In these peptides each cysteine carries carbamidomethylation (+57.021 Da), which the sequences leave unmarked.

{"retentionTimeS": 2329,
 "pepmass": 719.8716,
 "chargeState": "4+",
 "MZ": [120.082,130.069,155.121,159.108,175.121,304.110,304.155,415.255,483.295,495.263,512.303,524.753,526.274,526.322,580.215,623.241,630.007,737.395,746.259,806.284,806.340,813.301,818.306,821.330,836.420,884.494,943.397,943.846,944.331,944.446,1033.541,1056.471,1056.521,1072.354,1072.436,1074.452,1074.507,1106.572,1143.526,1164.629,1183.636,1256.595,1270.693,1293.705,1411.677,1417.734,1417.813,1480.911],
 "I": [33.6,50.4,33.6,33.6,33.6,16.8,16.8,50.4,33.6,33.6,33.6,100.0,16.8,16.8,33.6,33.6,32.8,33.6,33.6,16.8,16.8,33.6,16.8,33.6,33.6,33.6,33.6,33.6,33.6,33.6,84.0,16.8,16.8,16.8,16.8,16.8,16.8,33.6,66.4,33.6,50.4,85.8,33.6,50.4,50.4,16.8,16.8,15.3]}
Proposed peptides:
1. IIFHPEFLNANNPILSLDYDEFVR | 0.90
Formula: C135H198N32O38 | Theoretical neutral mass: 2875.4545 Da | Precursor mass error: +1.0 ppm | Explained intensity: 23% | Bonds covered: 7 of 23 | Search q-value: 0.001 | Residues the ladder does not order: I1-E6, F7-I14, D18-Y19, D20-V23
Interpreted peaks: {"120.082": "imm F", "175.121": "y(1)", "737.395": "b(6)", "943.397": "y(7)", "1056.521": "y(8)", "1106.572": "b(19)++", "1143.526": "y(9)", "1164.629": "b(10)-H2O", "1256.595": "y(10)"}

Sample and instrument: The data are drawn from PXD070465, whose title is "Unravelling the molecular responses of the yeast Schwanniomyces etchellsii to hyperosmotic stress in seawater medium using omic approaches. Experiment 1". Cells lysed, protein cleaned on 1D SDS-PAGE gel, trypsin digestion; nanoLC C18, 45 min gradient, TripleTOF 6600plus in SWATH mode, spectral library from gel slices. Sample conditions: organism: Schwanniomyces etchellsii; strain: CECT 11406; material: yeast cells. The protease here was trypsin. These spectra were measured on TripleTOF 6600+.